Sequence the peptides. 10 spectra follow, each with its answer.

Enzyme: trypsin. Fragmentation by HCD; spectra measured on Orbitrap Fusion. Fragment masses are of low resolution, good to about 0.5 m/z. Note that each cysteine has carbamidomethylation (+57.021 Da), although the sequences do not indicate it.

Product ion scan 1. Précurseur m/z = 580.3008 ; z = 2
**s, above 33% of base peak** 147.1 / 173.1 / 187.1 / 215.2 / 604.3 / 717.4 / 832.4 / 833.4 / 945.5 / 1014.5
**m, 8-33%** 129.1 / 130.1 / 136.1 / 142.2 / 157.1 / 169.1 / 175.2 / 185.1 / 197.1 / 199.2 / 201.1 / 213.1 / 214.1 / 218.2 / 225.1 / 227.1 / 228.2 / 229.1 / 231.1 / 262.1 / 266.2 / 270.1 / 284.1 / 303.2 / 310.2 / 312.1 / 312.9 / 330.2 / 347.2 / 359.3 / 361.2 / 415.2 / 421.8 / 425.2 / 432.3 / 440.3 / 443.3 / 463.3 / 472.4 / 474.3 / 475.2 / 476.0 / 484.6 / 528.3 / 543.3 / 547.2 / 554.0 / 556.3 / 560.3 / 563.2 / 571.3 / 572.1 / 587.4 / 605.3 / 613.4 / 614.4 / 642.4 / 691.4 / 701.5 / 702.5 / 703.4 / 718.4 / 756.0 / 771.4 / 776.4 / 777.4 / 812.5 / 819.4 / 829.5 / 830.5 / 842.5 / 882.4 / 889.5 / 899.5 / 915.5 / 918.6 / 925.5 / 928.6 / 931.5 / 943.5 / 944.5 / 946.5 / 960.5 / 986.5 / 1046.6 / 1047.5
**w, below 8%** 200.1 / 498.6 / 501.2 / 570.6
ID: LTLDIGDEQR
Confidence in the match: confident, 99%
Chemical formula: C48H82N14O19
Precursor error: -0.9 ppm
Fragment ions: y1-H2O at 157.1 | y1 at 175.2 | a2 at 187.1 | b2-H2O at 197.1 | b2 at 215.2 | y2 at 303.2 | b3-H2O at 310.2 | y6++ at 359.3 | y3-NH3 or a4 at 415.2 | b4-H2O at 425.2 | y3 at 432.3 | b4 at 443.3 | y4 at 547.2 | b5 at 556.3 | precursor-H2O++ at 571.3 | y5 at 604.3 | y5 isotope at 605.3 | b6 at 613.4 | y6 at 717.4 | y6 isotope at 718.4 | y7 at 832.4 | y7 isotope at 833.4 | y8 at 945.5 | y8 isotope at 946.5 | y9 at 1046.6 | y9 isotope at 1047.5

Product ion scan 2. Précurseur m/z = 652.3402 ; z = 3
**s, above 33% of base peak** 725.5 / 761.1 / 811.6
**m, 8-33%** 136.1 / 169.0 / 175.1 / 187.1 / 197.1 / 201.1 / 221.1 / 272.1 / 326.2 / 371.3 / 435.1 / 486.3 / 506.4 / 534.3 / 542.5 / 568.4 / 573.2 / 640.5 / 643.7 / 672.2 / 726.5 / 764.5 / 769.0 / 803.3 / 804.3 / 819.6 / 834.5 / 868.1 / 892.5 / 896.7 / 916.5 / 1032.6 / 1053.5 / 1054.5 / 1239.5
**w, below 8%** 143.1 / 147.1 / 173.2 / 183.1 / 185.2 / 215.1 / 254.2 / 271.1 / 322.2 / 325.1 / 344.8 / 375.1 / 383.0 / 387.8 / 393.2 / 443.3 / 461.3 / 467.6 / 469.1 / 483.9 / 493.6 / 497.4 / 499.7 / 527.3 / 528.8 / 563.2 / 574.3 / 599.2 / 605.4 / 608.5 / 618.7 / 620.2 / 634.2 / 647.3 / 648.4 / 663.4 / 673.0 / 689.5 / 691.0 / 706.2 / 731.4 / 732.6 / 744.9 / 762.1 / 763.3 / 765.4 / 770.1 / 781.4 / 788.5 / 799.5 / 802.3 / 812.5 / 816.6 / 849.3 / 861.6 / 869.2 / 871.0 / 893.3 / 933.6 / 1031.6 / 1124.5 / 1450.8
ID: YGITAPIDAHLMVSPVDR
Confidence in the match: confident, 99%
Chemical formula: C87H139N23O26S
Precursor error: +0.3 ppm
Fragment ions: immonium Y at 136.1 | y1 at 175.1 | b2 at 221.1 | y2-H2O at 272.1 | y4 at 486.3 | b5 at 506.4 | y9++ at 527.3 | y5 at 573.2 | y5 isotope at 574.3 | y11++ at 620.2 | y13++ at 725.5 | y14++ at 761.1 | y7 at 803.3 | y7 isotope at 804.3 | y15++ at 811.6 | y16++ at 868.1 | y17++ at 896.7 | y8 at 916.5 | y9 at 1053.5 | y9 isotope at 1054.5 | y10 at 1124.5 | y11 at 1239.5

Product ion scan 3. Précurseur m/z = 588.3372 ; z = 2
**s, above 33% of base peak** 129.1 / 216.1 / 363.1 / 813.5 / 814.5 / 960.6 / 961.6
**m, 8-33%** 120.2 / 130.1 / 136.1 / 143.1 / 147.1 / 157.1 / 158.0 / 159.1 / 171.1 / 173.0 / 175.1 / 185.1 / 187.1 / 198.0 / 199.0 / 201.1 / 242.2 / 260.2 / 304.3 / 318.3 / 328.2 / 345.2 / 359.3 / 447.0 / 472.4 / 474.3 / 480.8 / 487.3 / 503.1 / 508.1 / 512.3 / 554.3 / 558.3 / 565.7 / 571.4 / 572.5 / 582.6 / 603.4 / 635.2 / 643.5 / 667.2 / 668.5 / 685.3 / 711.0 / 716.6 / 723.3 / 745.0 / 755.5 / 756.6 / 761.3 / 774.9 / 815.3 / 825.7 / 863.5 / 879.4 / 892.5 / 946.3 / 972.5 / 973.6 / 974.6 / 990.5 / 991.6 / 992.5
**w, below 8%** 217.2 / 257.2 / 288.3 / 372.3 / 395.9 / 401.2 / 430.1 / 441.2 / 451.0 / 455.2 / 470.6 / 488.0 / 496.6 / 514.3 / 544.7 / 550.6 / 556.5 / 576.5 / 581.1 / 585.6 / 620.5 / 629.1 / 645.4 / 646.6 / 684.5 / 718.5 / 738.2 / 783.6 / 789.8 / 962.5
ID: SKFPELDVLK
Confidence in the match: confident, 99%
Chemical formula: C55H90N12O16
Precursor error: +0.1 ppm
Fragment ions: immonium F at 120.2 | y1-H2O at 129.1 | y1 at 147.1 | b2 at 216.1 | y2-H2O at 242.2 | y2 at 260.2 | b3-H2O at 345.2 | y3 at 359.3 | b3 at 363.1 | y4 at 474.3 | y8++ at 480.8 | b6-H2O at 684.5 | b6-NH3 at 685.3 | y7 at 813.5 | y7 isotope at 814.5 | y8 at 960.6 | y8 isotope at 961.6

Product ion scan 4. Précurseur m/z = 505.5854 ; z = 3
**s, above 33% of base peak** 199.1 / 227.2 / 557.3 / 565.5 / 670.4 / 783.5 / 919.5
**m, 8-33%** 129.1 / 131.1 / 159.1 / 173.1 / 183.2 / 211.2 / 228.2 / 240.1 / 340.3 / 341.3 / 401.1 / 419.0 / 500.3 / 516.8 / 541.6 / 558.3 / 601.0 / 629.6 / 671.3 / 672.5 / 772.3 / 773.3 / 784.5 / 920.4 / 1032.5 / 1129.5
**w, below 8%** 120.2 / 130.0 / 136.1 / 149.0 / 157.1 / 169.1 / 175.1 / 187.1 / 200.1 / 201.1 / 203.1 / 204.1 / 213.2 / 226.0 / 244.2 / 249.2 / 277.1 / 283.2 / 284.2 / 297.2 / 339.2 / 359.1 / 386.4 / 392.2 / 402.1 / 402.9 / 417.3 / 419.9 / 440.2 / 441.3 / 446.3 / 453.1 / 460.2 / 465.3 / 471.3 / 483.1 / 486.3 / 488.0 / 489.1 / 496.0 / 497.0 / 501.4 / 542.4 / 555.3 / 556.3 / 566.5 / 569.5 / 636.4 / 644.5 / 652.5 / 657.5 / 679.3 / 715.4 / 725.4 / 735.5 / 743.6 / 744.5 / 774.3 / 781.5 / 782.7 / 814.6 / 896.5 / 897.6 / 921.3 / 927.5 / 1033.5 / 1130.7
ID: ASVGAPLFGCDVHGK
Confidence in the match: confident, 99%
Chemical formula: C66H103N19O20S
Precursor error: -0.2 ppm
Fragment ions: immonium F at 120.2 | y1-H2O at 129.1 | a2 at 131.1 | b2 at 159.1 | y2 at 204.1 | b3-H2O at 240.1 | b4-H2O at 297.2 | b9++ or y11+++ at 401.1 | y4 at 440.2 | y8++ at 460.2 | b6 at 483.1 | y9++ at 516.8 | y5 at 555.3 | y10++ at 565.5 | y11++ at 601.0 | y12++ at 629.6 | y6 at 715.4 | b8 at 743.6 | y7 at 772.3 | y7 isotope at 773.3 | y8 at 919.5 | y8 isotope at 920.4 | y9 at 1032.5 | y9 isotope at 1033.5 | y10 at 1129.5 | y10 isotope at 1130.7

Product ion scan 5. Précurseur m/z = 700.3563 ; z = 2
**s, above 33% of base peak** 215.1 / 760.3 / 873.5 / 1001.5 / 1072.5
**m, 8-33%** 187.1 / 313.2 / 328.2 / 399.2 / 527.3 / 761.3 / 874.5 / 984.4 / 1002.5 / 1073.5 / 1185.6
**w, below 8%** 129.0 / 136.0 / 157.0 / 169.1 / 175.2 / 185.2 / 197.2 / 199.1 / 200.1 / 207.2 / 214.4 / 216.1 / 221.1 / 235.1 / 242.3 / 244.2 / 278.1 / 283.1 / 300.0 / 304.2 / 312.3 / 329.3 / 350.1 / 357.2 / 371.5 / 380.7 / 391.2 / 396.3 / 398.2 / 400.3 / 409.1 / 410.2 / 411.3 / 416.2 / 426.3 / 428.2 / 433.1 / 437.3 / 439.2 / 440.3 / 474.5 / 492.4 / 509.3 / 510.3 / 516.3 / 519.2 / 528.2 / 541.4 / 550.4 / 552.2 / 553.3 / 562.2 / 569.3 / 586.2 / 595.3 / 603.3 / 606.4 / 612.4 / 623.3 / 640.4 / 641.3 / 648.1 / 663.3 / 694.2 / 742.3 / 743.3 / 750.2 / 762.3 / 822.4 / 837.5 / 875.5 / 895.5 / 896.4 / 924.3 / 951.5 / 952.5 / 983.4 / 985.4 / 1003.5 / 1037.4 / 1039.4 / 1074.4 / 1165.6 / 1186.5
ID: DVLAQLPTEEER
Confidence in the match: confident, 99%
Chemical formula: C59H98N16O23
Precursor error: -0.7 ppm
Fragment ions: y1 at 175.2 | a2 at 187.1 | b2-H2O at 197.2 | b2 at 215.1 | y2 at 304.2 | b3 at 328.2 | y6++ at 380.7 | b4 at 399.2 | b4 isotope at 400.3 | y3-NH3 at 416.2 | y3 at 433.1 | b5 at 527.3 | b5 isotope at 528.2 | y4 at 562.2 | b6 at 640.4 | b6 isotope at 641.3 | y5 at 663.3 | y6-H2O at 742.3 | y6-NH3 at 743.3 | y6 at 760.3 | y6 isotope at 761.3 | y7 at 873.5 | y7 isotope at 874.5 | y8-H2O at 983.4 | y8-NH3 at 984.4 | y8-NH3 isotope at 985.4 | y8 at 1001.5 | y8 isotope at 1002.5 | y9 at 1072.5 | y9 isotope at 1073.5 | y10 at 1185.6 | y10 isotope at 1186.5

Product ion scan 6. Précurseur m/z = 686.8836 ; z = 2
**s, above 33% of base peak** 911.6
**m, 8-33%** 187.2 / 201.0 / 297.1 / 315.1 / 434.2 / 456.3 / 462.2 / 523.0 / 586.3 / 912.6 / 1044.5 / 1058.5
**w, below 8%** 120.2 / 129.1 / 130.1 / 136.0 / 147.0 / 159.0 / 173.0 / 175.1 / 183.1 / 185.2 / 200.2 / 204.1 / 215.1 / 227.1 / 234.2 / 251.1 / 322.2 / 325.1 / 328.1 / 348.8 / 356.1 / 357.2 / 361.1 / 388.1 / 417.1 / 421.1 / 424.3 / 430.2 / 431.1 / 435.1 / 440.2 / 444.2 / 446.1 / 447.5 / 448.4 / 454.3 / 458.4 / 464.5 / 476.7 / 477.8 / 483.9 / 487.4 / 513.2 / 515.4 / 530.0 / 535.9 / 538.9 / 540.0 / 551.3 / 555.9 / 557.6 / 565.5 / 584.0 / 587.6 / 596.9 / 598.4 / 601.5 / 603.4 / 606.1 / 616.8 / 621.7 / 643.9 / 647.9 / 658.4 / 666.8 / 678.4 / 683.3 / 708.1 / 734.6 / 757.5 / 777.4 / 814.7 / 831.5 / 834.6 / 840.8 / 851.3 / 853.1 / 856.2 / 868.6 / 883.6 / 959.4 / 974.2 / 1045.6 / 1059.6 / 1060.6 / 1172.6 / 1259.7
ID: LSNFPEVQLVAR
Confidence in the match: confident, 99%
Chemical formula: C62H101N17O18
Precursor error: +1.2 ppm
Fragment ions: a2 at 173.0 | y1 at 175.1 | b2-H2O at 183.1 | b2 at 201.0 | b3-H2O at 297.1 | b3 at 315.1 | y3-NH3 at 328.1 | a4 at 434.2 | b4-H2O at 444.2 | y8++ at 456.3 | b4 at 462.2 | y5 at 586.3 | y8 at 911.6 | y8 isotope at 912.6 | y9 at 1058.5 | y9 isotope at 1059.6 | y10 at 1172.6 | y11 at 1259.7

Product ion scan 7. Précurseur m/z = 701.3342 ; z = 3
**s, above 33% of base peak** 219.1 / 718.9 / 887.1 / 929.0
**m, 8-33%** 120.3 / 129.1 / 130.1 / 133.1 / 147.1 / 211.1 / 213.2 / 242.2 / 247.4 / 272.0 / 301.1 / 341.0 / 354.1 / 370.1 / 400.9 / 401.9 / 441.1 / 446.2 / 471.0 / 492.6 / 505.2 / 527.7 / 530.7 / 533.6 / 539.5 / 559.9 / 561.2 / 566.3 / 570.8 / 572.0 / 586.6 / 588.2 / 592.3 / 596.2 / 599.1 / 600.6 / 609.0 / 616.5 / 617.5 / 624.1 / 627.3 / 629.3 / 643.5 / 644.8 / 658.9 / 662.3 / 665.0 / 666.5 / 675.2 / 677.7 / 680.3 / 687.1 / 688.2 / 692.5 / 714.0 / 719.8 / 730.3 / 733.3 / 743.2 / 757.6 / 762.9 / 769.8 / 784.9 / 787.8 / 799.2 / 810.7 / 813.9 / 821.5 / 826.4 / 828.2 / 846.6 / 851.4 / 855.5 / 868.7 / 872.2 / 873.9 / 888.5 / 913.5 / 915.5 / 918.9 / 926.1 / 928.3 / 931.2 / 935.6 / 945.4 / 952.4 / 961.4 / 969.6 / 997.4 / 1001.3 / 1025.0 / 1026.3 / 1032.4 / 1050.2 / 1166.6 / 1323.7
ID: FVGTCTIGTDHLDLDYFK
Confidence in the match: probable, 95%
Chemical formula: C95H140N22O30S
Precursor error: -0.9 ppm
Fragment ions: y1-H2O at 129.1 | y1 at 147.1 | a2 at 219.1 | y11++ at 662.3 | y12++ at 718.9 | y7 at 913.5 | y11 at 1323.7

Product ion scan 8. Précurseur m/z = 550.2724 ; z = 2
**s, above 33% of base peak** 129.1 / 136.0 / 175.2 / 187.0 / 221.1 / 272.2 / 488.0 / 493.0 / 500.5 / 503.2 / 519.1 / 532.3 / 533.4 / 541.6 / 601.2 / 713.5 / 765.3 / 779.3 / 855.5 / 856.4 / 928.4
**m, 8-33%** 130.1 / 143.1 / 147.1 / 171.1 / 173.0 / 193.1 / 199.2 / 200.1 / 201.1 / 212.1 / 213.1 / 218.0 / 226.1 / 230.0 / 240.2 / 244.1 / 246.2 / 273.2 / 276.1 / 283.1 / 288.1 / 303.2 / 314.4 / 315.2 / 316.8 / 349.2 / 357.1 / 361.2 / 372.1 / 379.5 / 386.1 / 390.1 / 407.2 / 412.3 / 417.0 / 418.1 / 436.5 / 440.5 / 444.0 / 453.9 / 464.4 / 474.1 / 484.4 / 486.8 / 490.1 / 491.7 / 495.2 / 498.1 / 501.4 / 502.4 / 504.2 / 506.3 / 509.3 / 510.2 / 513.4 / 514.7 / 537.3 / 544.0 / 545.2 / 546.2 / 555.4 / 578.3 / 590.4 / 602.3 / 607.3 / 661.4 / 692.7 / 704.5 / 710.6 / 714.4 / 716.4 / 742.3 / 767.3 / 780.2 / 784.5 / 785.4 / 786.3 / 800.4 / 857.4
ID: DAGAALVDDPR
Confidence in the match: confident, 99%
Chemical formula: C45H74N14O18
Precursor error: -0.3 ppm
Fragment ions: y1 at 175.2 | b2 at 187.0 | b3-H2O at 226.1 | b3 at 244.1 | y2 at 272.2 | b4 at 315.2 | b5 at 386.1 | y10++ at 493.0 | y4 at 502.4 | precursor-H2O++ at 541.6 | y5 at 601.2 | b8 at 713.5 | y6 at 714.4 | y7 at 785.4 | y8 at 856.4

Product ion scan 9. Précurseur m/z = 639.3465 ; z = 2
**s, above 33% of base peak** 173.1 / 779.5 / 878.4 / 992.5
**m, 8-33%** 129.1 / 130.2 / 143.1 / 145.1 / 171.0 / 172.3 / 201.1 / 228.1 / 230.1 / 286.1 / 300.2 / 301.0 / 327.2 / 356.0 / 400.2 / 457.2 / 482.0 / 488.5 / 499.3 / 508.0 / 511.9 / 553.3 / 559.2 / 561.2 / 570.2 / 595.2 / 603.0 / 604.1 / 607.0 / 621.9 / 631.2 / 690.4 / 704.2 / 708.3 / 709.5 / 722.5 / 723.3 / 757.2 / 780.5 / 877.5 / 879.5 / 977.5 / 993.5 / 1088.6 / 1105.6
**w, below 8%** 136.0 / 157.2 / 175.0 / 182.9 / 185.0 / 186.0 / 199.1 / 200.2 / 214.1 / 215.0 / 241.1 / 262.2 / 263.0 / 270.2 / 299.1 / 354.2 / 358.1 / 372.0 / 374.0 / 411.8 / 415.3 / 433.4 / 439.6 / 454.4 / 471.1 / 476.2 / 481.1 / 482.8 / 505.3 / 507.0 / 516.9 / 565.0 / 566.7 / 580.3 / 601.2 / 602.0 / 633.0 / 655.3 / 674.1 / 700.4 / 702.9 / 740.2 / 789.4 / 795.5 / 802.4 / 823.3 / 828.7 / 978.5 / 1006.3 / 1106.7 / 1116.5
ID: TALNVALYQER
Confidence in the match: confident, 99%
Chemical formula: C56H92N16O18
Precursor error: +0.7 ppm
Fragment ions: immonium Y at 136.0 | a2 at 145.1 | b2 at 173.1 | y1 at 175.0 | b3 at 286.1 | b4 at 400.2 | b5 at 499.3 | b6-NH3 or y9++ at 553.3 | b6 at 570.2 | y4 at 595.2 | y5 at 708.3 | y5 isotope at 709.5 | y6 at 779.5 | y6 isotope at 780.5 | y7 at 878.4 | y7 isotope at 879.5 | y8 at 992.5 | y8 isotope at 993.5 | y9 at 1105.6 | y9 isotope at 1106.7

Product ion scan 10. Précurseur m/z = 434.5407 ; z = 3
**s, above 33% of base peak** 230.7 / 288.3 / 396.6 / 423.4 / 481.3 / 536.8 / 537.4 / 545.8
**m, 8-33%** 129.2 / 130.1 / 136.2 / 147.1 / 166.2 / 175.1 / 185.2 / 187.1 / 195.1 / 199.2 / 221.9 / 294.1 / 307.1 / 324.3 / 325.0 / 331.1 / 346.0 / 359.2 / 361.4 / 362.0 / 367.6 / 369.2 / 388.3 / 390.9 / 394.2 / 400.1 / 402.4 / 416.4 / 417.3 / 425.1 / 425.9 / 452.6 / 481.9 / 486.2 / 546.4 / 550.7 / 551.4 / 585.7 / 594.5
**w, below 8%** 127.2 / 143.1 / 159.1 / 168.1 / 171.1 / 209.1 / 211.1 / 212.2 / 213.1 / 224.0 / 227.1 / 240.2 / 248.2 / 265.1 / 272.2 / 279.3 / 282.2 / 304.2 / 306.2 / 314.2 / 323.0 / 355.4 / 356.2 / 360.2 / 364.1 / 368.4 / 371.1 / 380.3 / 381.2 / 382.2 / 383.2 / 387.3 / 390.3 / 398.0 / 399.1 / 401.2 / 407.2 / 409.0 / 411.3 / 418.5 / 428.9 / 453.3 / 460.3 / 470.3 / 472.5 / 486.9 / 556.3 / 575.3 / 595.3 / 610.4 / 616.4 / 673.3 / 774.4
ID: NPEGLTDDERR
Confidence in the match: confident, 99%
Chemical formula: C51H84N18O22
Precursor error: -0.4 ppm
Fragment ions: y2++ at 166.2 | y1 at 175.1 | b2-NH3 at 195.1 | y3++ or y5+++ at 230.7 | y4++ at 288.3 | y2 at 331.1 | y5++ at 346.0 | y6++ or y10+++ at 396.6 | y7++ at 452.6 | y3 at 460.3 | y8++ at 481.3 | b9++ at 486.2 | y9++ at 545.8 | y4 at 575.3 | y10++ at 594.5